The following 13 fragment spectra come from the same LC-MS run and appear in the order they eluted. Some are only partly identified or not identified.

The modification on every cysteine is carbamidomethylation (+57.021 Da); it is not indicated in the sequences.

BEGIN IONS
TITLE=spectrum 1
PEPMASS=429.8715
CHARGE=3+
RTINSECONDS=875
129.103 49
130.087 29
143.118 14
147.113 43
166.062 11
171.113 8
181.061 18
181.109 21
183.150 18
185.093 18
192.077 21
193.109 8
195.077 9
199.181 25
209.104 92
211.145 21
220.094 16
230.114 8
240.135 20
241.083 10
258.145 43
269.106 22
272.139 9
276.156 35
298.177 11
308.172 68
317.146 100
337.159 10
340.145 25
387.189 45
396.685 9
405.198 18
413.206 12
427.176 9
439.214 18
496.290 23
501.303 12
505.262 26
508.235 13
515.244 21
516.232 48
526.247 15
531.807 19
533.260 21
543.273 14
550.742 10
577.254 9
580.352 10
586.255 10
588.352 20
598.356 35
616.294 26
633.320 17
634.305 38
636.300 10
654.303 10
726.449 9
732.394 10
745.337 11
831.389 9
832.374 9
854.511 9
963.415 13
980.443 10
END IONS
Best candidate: VAHMSQTQEEK - 0.99
Explained peaks:
y1-H2O: 129.103
y1-NH3: 130.087
a2: 143.118
y1: 147.113
b2: 171.113
internal AH-CO: 181.109
internal AH: 209.104
internal QT: 230.114
y2-H2O: 258.145
internal HM: 269.106
y2: 276.156
b3: 308.172
internal SQT: 317.146
internal AHM: 340.145
y3-H2O: 387.189
y3: 405.198
internal AHMS: 427.176
b4: 439.214
b5-H2O: 508.235
y4-H2O: 515.244
y4-NH3: 516.232
b5: 526.247
y4: 533.260
y9-NH3++: 550.742
y10-NH3++: 586.255
y5-H2O: 616.294
y5: 634.305
b6: 654.303
y6-NH3: 745.337
y7-H2O: 831.389
y7-NH3: 832.374
y8-NH3: 963.415
y8: 980.443

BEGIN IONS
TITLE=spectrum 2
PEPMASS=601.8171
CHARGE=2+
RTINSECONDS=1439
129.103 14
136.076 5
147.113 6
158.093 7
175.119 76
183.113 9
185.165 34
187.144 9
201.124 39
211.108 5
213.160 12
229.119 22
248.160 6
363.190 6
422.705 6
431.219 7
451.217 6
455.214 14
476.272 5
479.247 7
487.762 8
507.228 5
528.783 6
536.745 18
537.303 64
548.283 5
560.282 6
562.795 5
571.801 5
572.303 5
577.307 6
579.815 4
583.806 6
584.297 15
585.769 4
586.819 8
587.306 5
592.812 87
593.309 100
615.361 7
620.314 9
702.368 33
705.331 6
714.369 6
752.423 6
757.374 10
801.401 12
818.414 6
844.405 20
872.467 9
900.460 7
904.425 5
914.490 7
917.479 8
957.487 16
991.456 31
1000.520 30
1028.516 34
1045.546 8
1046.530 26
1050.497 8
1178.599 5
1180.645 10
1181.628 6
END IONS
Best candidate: not identified

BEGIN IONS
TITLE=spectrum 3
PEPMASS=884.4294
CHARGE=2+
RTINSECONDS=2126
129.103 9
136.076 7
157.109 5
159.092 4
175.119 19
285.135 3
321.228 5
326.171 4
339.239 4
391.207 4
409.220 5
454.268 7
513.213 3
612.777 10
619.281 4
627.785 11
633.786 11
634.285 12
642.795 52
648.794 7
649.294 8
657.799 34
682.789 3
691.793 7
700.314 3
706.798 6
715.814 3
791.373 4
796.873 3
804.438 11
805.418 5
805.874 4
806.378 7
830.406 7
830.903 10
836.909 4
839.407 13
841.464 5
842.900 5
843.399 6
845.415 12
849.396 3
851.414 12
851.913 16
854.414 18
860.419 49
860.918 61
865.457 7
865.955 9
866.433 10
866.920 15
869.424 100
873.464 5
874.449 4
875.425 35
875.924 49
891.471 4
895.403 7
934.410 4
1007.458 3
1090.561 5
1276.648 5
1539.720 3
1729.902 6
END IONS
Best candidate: KPIDWGAASPAVQSFR and a calcium ion in place of two protons (+37.947 Da), position not fixed by the fragments - 0.40
Explained peaks:
y1-H2O: 157.109
imm. W: 159.092
y1: 175.119
b3-H2O: 321.228
b3: 339.239
y3-H2O: 391.207
y3: 409.220
y13-NH3++: 706.798
y7: 804.438
y8-H2O: 873.464
y8-NH3: 874.449
parent-H2O++: 875.425
parent-NH3++: 875.924
y8: 891.471
y11: 1090.561
y12: 1276.648

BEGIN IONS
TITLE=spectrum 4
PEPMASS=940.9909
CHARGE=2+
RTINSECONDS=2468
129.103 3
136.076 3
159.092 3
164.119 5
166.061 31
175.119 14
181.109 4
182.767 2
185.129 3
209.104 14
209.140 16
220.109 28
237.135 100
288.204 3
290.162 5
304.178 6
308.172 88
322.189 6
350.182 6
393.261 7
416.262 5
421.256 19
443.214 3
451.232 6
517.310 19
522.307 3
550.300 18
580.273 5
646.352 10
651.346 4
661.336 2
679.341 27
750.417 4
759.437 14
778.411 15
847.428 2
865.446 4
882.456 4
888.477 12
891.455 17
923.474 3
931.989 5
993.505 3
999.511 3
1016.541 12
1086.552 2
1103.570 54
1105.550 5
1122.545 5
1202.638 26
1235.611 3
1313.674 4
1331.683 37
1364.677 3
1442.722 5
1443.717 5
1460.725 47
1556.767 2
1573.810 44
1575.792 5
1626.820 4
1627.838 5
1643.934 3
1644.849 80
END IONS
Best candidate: VHALEQ[Deamidated]VSQELETQLR - 0.99
Explained peaks:
y1: 175.119
internal HA-CO: 181.109
internal AL: 185.129
internal HA: 209.104
a2: 209.140
b2: 237.135
y2: 288.204
b3-H2O: 290.162
b3: 308.172
internal HAL: 322.189
a4: 393.261
y3: 416.262
b4: 421.256
internal ALEQ[Deamidated]: 443.214
internal HALE: 451.232
y4: 517.310
a5: 522.307
b5: 550.300
y5: 646.352
a6: 651.346
b6-H2O: 661.336
b6: 679.341
a7: 750.417
y6: 759.437
b7: 778.411
b8-H2O: 847.428
b8: 865.446
y15-H2O++: 882.456
y7: 888.477
y15++: 891.455
parent-H2O++: 931.989
b9: 993.505
y8-NH3: 999.511
y8: 1016.541
y9-NH3: 1086.552
y9: 1103.570
b10: 1122.545
y10: 1202.638
y11-H2O: 1313.674
y11: 1331.683
b12: 1364.677
y12-H2O: 1442.722
y12-H2O isotope: 1443.717
y12: 1460.725
y13: 1573.810
y14: 1644.849

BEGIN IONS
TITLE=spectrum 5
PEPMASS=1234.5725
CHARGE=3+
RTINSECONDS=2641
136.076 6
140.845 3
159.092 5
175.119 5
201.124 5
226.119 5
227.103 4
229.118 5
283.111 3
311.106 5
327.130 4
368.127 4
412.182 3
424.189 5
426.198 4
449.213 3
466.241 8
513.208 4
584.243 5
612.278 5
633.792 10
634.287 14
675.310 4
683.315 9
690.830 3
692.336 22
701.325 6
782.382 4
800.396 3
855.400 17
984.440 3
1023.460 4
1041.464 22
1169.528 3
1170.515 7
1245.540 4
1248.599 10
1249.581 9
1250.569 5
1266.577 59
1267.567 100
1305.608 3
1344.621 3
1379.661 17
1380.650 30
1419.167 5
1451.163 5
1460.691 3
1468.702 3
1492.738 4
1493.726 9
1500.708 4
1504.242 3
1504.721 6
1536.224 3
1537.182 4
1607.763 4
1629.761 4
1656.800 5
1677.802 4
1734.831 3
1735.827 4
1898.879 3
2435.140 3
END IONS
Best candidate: VEGGTWAVYERPN[Deamidated]FAGYM[Oxidation]YILPQ[Deamidated]GEYPEYQR - 0.50; or VEGGTWAVYERPN[Deamidated]FAGYM[Oxidation]YILPQGEYPEYQR selected as M+1 - 0.40; or VEGGTWAVYERPNFAGYM[Oxidation]YILPQ[Deamidated]GEYPEYQR selected as M+1 - 0.05
Explained peaks for the leading candidate:
imm. Y: 136.076
imm. W: 159.092
y1: 175.119
a2: 201.124
internal PQ[Deamidated]: 227.103
b2: 229.118
internal YM[Oxidation]-CO: 283.111
internal YM[Oxidation]: 311.106
internal GYM[Oxidation]: 368.127
internal M[Oxidation]YI: 424.189
b5-H2O: 426.198
y3-NH3: 449.213
y3: 466.241
b6-H2O: 612.278
y10++: 634.287
y5-NH3: 675.310
b7-H2O: 683.315
y11++: 690.830
y5: 692.336
b7: 701.325
b8-H2O: 782.382
b8: 800.396
y6: 855.400
y7: 984.440
b18++: 1023.460
y8: 1041.464
y9: 1170.515
b11: 1248.599
b22++: 1266.577
y10: 1267.567
y21++: 1305.608
y11: 1380.650
b13: 1460.691
y12: 1493.726
b14: 1607.763
y26++: 1629.761
y13: 1656.800
b16: 1735.827
b17: 1898.879
b21: 2435.140

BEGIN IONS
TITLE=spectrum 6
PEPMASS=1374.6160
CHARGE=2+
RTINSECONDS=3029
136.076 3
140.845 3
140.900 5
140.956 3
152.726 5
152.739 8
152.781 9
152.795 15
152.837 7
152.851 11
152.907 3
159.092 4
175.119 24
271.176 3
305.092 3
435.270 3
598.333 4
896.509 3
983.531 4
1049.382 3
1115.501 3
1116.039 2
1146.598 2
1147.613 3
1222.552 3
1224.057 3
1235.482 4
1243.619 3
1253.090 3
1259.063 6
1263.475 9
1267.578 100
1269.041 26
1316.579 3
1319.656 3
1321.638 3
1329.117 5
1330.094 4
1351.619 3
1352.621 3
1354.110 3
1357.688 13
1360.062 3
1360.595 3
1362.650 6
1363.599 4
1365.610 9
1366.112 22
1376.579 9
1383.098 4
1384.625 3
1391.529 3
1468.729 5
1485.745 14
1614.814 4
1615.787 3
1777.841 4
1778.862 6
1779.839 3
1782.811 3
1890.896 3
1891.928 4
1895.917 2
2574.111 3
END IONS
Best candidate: unknown

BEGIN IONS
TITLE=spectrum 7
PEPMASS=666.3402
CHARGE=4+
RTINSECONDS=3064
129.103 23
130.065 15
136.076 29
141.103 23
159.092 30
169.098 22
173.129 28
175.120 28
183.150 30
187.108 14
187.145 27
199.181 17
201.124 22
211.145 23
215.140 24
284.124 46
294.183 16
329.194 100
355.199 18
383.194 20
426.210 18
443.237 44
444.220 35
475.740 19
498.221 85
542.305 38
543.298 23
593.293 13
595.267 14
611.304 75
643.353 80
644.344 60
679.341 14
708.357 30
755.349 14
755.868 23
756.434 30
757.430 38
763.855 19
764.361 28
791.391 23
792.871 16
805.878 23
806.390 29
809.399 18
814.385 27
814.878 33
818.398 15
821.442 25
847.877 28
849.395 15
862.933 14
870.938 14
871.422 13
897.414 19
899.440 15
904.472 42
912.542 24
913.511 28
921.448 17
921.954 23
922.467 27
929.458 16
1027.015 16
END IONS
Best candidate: IPADVDPLTITSSLSSDGVLTVNGPR and a potassium ion in place of a proton (+37.956 Da), position not fixed by the fragments - 0.90
Explained peaks:
internal PA-CO: 141.103
internal PA: 169.098
internal SL-CO: 173.129
y1: 175.120
a2: 183.150
internal LT-CO: 187.145
internal SL: 201.124
b2: 211.145
internal LT: 215.140
internal PAD: 284.124
y3: 329.194
internal PADV: 383.194
y4-NH3: 426.210
y4: 443.237
internal PADVD: 498.221
y5: 542.305
b6-H2O: 593.293
b6: 611.304
y6: 643.353
b7: 708.357
y15-NH3++: 755.349
y7: 756.434
y16-NH3++: 805.878
y16++: 814.385
b8: 821.442
y17++: 870.938
b9-H2O: 904.472
y18++: 921.448
y18++ isotope: 921.954

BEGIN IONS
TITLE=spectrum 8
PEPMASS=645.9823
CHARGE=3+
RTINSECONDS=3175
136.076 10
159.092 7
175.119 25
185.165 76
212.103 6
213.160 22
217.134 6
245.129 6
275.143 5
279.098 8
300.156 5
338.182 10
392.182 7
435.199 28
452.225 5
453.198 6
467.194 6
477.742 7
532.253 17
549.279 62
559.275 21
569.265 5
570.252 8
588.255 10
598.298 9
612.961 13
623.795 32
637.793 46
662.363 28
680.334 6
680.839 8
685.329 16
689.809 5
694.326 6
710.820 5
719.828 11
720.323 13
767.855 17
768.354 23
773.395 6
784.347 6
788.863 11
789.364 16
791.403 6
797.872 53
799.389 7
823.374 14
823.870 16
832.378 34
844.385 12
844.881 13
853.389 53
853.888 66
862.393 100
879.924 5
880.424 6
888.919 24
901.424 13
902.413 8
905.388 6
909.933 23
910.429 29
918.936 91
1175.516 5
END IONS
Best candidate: unknown

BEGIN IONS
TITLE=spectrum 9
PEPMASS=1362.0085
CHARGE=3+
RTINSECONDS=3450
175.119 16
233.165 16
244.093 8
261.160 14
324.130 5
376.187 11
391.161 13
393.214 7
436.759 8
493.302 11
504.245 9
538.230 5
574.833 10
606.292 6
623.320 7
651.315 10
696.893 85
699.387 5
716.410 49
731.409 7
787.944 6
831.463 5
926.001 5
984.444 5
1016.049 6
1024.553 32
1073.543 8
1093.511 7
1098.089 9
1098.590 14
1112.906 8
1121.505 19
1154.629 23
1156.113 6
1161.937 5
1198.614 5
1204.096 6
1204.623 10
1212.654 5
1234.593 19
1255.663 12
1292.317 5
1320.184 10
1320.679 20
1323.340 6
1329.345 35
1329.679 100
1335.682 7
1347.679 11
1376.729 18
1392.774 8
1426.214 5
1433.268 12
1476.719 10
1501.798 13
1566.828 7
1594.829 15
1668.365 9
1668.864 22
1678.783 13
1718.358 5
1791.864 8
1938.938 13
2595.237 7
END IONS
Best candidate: LFDQFFGEHLLESDLFPTSTSLS[Phospho]PFYLRPPSFLR - 0.98
Explained peaks:
y1: 175.119
a2: 233.165
internal DQ: 244.093
b2: 261.160
internal GEH: 324.130
b3: 376.187
internal FDQ: 391.161
y7++: 436.759
y8++: 493.302
b4: 504.245
internal FDQF: 538.230
y9++: 574.833
a5: 623.320
b5: 651.315
y11++: 696.893
y6-NH3: 699.387
y6: 716.410
y12-H3PO4++: 731.409
y13-H3PO4++: 787.944
y14-H3PO4++: 831.463
b8: 984.444
y18-H3PO4++: 1024.553
y18++: 1073.543
a9: 1093.511
y19-H3PO4++: 1098.089
y19-H3PO4++ isotope: 1098.590
b9: 1121.505
y20-H3PO4++: 1154.629
b10: 1234.593
y22-H3PO4++: 1255.663
y23-H3PO4++: 1320.184
y23-H3PO4++ isotope: 1320.679
parent-H3PO4+++: 1329.345
parent-H3PO4+++ isotope: 1329.679
b11: 1347.679
y24-H3PO4++: 1376.729
y11: 1392.774
y25-H3PO4++: 1433.268
b12: 1476.719
y26-H3PO4++: 1501.798
y28-H3PO4++: 1594.829
y29-H3PO4++: 1668.365
y29-H3PO4++ isotope: 1668.864
b14: 1678.783
b15: 1791.864
b16: 1938.938

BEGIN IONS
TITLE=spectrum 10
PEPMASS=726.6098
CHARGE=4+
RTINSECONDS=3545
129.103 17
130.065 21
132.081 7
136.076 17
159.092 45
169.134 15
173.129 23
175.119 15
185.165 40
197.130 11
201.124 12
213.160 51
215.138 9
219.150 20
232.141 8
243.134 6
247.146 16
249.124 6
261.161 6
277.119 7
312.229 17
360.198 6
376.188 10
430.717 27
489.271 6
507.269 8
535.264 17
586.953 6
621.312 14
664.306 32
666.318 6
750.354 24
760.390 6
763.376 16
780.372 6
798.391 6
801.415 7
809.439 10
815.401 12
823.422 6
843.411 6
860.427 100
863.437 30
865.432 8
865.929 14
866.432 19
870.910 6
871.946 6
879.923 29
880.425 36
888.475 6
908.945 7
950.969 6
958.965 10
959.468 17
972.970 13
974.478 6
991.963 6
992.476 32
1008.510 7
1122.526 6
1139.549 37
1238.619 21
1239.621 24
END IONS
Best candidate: SIHTAWLILEELGQEWVPVESSWR with a potassium ion in place of a proton (+37.956 Da) (unlocalised) - 0.40
Explained peaks:
imm. W: 159.092
a2: 173.129
y1: 175.119
b2: 201.124
y7++: 430.717
y4: 535.264
y5: 664.306
b11++: 666.318
y6: 763.376
b7: 809.439
b14++: 815.401
y7-NH3: 843.411
y7: 860.427
b15++: 879.923
b15++ isotope: 880.425
b16++: 972.970

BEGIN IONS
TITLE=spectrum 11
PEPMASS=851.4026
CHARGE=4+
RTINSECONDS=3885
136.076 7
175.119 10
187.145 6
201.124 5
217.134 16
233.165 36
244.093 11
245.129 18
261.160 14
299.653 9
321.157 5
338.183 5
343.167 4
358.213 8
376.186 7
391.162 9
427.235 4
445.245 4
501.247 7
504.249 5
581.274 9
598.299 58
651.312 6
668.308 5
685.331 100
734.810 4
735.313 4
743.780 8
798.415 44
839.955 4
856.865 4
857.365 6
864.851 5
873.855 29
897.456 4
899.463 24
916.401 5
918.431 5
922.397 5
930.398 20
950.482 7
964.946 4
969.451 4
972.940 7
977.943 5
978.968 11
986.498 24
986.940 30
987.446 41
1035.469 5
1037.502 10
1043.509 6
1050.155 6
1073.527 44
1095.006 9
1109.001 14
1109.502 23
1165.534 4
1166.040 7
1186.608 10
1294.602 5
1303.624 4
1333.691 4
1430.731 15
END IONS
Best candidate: LFDQFFGEGLFEYDLLPFLSSTISPYYR, carrying a calcium ion in place of two protons (+37.947 Da) at an undetermined site - 0.90
Explained peaks:
imm. Y: 136.076
y1: 175.119
internal LS: 201.124
internal PF-CO: 217.134
a2: 233.165
internal DQ: 244.093
internal PF: 245.129
b2: 261.160
y4++: 299.653
y2-NH3: 321.157
y2: 338.183
y5++: 343.167
internal LPF: 358.213
b3: 376.186
internal FDQ: 391.162
internal PFLS: 445.245
y3: 501.247
b4: 504.249
y4-NH3: 581.274
y4: 598.299
b5: 651.312
y5-NH3: 668.308
y5: 685.331
y6: 798.415
y7: 899.463
y8: 986.498
y9: 1073.527
y10: 1186.608
y22-NH3++: 1294.602
y11: 1333.691
y12: 1430.731

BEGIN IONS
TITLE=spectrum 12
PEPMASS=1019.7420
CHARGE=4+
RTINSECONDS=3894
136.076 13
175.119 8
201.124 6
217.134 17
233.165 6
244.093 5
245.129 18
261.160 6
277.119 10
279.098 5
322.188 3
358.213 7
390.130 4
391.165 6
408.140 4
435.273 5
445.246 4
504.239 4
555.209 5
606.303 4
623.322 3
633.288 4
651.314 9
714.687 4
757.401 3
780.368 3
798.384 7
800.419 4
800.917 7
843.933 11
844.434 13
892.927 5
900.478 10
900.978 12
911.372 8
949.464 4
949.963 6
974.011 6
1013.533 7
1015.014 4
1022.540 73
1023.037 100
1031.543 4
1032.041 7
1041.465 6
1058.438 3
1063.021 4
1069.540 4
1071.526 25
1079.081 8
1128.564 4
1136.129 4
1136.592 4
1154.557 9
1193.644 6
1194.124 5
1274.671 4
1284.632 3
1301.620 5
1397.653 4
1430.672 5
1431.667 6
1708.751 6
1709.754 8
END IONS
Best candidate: LFDQFFGEGLFEYDLLPFLSSTIS[Phospho]PYYRQSLFR - 0.45; or LFDQFFGEGLFEYDLLPFLSS[Phospho]TISPYYRQSLFR - 0.20; or LFDQFFGEGLFEYDLLPFLSSTISPYYRQS[Phospho]LFR - 0.15; or LFDQFFGEGLFEYDLLPFLSST[Phospho]ISPYYRQSLFR - 0.15
Explained peaks for the leading candidate:
imm. Y: 136.076
y1: 175.119
internal LS: 201.124
internal PF-CO: 217.134
a2: 233.165
internal DQ: 244.093
internal PF: 245.129
b2: 261.160
internal FE: 277.119
internal YD: 279.098
y2: 322.188
internal LPF: 358.213
internal EYD-H2O: 390.130
internal FDQ: 391.165
internal EYD: 408.140
y3: 435.273
internal PFLS: 445.246
b4: 504.239
internal FEYD: 555.209
a5: 623.322
b5: 651.314
y17+++: 714.687
b6-H2O: 780.368
b6: 798.384
y13-H3PO4++: 800.419
y13-H3PO4++ isotope: 800.917
y14-H3PO4++: 843.933
y14-H3PO4++ isotope: 844.434
y14++: 892.927
y15-H3PO4++: 900.478
y15-H3PO4++ isotope: 900.978
y15++: 949.464
y15++ isotope: 949.963
y16-H3PO4++: 974.011
y17-H3PO4++: 1022.540
y17-H3PO4++ isotope: 1023.037
b9: 1041.465
y17-NH3++: 1063.021
y17++: 1071.526
y18-H3PO4++: 1079.081
b10: 1154.557
y21-H3PO4++: 1274.671
b11: 1301.620
b12: 1430.672
b12 isotope: 1431.667
b14: 1708.751
b14 isotope: 1709.754

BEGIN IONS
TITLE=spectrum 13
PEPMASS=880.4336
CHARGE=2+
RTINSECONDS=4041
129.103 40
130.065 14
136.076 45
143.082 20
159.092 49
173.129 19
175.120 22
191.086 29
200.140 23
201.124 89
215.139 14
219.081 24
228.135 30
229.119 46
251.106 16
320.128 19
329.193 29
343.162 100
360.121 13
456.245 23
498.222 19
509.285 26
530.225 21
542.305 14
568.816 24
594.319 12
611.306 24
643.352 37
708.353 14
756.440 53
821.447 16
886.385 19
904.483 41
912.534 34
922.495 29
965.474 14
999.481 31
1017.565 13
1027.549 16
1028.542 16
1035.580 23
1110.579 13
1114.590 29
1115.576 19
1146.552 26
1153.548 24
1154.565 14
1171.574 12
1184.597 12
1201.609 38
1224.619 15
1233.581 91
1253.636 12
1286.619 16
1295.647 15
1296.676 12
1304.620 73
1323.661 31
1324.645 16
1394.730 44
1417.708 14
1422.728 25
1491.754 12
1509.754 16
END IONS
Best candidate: DINLASFIEQVAVSMT and a sodium ion in place of a proton (+21.982 Da), position not fixed by the fragments - 0.90
Explained peaks:
a2: 201.124
b2: 229.119
y2: 251.106
y3-H2O: 320.128
b3: 343.162
b4: 456.245
y9: 999.481
y10: 1146.552
b10: 1153.548
y11: 1233.581
y12-H2O: 1286.619
y12: 1304.620
b12: 1323.661
a13: 1394.730
y13: 1417.708
b13: 1422.728
b14-H2O: 1491.754
b14: 1509.754

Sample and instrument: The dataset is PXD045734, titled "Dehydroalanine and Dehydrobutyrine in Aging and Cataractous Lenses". Derived from Homo sapiens. Experimental condition: material: lens fiber cells; extract: urea-soluble fraction. Proteins were proteolysed with trypsin. Spectra were recorded on Q Exactive using HCD fragmentation.